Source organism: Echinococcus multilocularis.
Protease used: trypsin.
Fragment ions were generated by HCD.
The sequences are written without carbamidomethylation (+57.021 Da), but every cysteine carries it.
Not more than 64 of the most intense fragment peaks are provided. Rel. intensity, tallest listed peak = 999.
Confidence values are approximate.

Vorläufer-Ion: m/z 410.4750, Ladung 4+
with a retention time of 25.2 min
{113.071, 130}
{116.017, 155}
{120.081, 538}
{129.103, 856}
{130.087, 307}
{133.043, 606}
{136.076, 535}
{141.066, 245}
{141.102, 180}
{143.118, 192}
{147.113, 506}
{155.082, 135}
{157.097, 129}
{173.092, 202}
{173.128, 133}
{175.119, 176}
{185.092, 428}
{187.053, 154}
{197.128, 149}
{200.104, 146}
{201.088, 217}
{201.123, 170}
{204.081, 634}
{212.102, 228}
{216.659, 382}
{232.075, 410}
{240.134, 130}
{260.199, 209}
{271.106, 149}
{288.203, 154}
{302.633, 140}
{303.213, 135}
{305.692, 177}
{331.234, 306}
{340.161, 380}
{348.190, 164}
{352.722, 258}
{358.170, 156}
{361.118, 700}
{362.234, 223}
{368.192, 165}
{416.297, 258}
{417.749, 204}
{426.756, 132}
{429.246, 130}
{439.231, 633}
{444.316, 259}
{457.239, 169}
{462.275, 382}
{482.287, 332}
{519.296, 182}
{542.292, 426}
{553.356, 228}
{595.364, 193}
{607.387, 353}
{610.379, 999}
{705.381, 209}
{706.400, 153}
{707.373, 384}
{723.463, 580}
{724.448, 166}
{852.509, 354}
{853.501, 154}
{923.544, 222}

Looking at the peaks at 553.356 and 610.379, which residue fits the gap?
The residue mass of glycine (G) is 57.021, which matches the gap of 57.023.

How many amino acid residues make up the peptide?
Its length is 16 residues.

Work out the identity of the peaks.
y1 +K at 147.113, y2 +R at 303.213, y3 +L at 416.297, y4 +H at 553.356, y5 +G at 610.379, y5(2+) at 305.692, y6 +I at 723.463, y6(2+) at 362.234, y7 +E at 852.509, y7(2+) at 426.756, y8 +A at 923.544, y8(2+) at 462.275, y9(2+) +C at 542.292, b2 +VG at 157.097, b6 at 457.239, y1-NH3 at 130.087, y7-H2O(2+) at 417.749, b3-H2O at 240.134, b5-H2O at 368.192, b6-H2O at 439.231, a2 at 129.103, a6 at 429.246, internal-AGA at 200.104, internal-CAE at 361.118, Imm-C(cam) at 133.043

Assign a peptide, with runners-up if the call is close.
VGTAGAVCAEIGHLRK [almost certain, 99%]

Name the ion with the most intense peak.
Ion y5 is the peak at m/z 610.379: the last 5 residues (GHLRK), charge 1+.

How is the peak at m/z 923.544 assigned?
The annotation at m/z 923.544 is y8, which stands for the last 8 residues (AEIGHLRK), charge 1+.